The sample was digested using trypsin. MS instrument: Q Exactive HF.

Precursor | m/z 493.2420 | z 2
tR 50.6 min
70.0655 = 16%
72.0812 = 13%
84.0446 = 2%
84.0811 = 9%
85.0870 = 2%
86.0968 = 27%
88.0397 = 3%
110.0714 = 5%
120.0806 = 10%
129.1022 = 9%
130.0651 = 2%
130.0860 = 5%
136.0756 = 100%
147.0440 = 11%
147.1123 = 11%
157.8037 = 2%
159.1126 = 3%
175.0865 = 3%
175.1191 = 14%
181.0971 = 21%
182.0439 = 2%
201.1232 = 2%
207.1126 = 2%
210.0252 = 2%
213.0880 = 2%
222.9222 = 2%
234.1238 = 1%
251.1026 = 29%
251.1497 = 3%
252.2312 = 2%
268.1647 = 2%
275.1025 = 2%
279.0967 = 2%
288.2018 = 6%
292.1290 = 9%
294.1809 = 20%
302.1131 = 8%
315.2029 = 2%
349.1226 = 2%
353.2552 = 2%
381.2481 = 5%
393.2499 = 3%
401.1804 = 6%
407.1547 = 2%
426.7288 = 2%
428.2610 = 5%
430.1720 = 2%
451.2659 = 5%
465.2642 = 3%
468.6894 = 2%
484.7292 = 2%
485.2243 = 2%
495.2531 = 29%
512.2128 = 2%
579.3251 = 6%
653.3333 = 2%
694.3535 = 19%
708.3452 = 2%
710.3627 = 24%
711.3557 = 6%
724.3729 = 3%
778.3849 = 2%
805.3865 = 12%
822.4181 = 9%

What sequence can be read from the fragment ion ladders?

Precursor (2+) at m/z 493.2420: neutral mass 984.469 Da.

y ladder, starting at 19.018 for water plus a proton, read from the C-terminus:
y1 147.1123: +128.0945 = K
y2 294.1809: +147.0686 = F
y3 393.2499: +99.0690 = V
y4 579.3251: +186.0752 = W
y5 694.3535: +115.0284 = D
y6 822.4181: +128.0646 = Q
Last y ion to MH+: 163.06 = Y

b ions in order from the N-terminus, measured from a proton (1.007):
b2 292.1290: +291.1217 = a gap that may be Q + Y (this step gives no order)
b3 407.1547: +115.0257 = D

YQDWVFK is the matched peptide, and its calculated mass is 984.471 Da.

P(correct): 99%
Peak identities: 72.0812 (V immonium), 84.0446 (Q-NH3 immonium), 84.0811 (K-NH3 immonium), 88.0397 (D immonium), 120.0806 (F immonium), 129.1022 (y1-H2O), 130.0860 (y1-NH3), 136.0756 (Y immonium), 147.1123 (y1), 275.1025 (b2-NH3), 292.1290 (b2), 294.1809 (y2), 302.1131 (int DW), 393.2499 (y3), 401.1804 (int DWV), 407.1547 (b3), 430.1720 (int QDW), 484.7292 (precursor-NH3^2+), 579.3251 (y4), 694.3535 (y5), 805.3865 (y6-NH3), 822.4181 (y6)